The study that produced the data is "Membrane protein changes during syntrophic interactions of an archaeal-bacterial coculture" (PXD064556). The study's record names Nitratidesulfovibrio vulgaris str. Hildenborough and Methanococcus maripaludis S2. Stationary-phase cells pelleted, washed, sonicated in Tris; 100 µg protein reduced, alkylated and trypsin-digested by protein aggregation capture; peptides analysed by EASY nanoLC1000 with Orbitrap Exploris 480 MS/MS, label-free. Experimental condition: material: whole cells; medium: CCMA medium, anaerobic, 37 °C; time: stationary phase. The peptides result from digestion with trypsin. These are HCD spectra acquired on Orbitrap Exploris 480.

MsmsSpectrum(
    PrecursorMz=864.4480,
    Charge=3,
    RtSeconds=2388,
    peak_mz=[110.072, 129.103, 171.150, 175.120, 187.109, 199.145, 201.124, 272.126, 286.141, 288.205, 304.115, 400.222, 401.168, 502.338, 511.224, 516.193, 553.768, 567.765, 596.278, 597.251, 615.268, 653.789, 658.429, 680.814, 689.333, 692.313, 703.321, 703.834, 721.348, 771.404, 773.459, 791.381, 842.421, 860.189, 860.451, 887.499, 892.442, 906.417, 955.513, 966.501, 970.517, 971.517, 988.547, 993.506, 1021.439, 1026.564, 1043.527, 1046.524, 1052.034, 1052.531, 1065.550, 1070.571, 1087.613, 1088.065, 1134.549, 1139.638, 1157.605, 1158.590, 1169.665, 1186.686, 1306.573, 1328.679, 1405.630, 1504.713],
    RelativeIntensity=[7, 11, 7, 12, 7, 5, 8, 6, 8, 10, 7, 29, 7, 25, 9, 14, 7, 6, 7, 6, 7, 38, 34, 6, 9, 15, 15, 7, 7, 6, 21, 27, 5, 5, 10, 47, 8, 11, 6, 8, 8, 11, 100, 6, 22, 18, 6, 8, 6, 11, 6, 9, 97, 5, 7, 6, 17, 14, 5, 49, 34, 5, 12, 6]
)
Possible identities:
* GMDKM(+15.99)LVDDLGDVVVTNDGVTILR, toss-up
* GM(+15.99)DKMLVDDLGDVVVTNDGVTILR, long shot
The doubt is over which residue is modified.
Fragment assignments (best match): 988.547 is y9, 1087.613 is y10, 1186.686 is y11, 887.499 is y8, 653.789 is b12(2+), 658.429 is y6, 1306.573 is b12, 791.381 is b7, 502.338 is y4, 1021.439 is b9, 773.459 is y7, 692.313 is b6, 703.321 is b13(2+), 175.120 is y1, 1405.630 is b13, 971.517 is y9-NH3, 906.417 is b8, 288.205 is y2, 511.224 is b9(2+), 201.124 is int VT, 286.141 is int DLG, 401.168 is int DDLG, 596.278 is b11(2+), 171.150 is int VV-CO, 567.765 is b10(2+), 272.126 is int GDV, 1504.713 is b14, 199.145 is int VV, 1169.665 is y11-NH3